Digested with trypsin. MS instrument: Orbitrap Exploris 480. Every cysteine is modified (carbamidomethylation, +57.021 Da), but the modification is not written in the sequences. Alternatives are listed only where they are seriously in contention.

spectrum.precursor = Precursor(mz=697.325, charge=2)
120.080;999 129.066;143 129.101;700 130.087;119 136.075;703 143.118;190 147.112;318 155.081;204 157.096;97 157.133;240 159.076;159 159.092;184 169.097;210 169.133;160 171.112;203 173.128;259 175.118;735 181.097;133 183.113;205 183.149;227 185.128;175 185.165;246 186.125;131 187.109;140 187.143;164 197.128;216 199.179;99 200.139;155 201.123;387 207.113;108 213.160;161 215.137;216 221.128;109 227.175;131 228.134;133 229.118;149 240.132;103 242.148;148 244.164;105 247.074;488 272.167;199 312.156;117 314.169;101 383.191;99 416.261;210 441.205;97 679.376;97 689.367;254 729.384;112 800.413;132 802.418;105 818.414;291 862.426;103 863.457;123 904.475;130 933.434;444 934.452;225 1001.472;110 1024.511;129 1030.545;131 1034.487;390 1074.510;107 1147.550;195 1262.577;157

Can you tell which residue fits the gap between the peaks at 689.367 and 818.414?
Here the gap is 129.047, a match for glutamate (E) with its residue mass of 129.043.

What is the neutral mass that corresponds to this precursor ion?
The m/z less the proton mass (1.00728), all multiplied by 2, is 1392.635 Da.

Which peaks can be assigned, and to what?
159.092 immonium W; 175.118 y1; 242.148 int AAV; 247.074 b2; 416.261 y4; 689.367 y6; 818.414 y7; 933.434 y8; 1034.487 y9

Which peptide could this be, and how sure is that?
#1 MDLTDESWAAVR - firm

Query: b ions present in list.
b2.

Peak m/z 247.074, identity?
The ion b2 gives the peak at m/z 247.074; it corresponds to the first 2 residues (MD), charge 1+.

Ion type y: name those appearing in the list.
y1, y4, y6, y7, y8 and y9.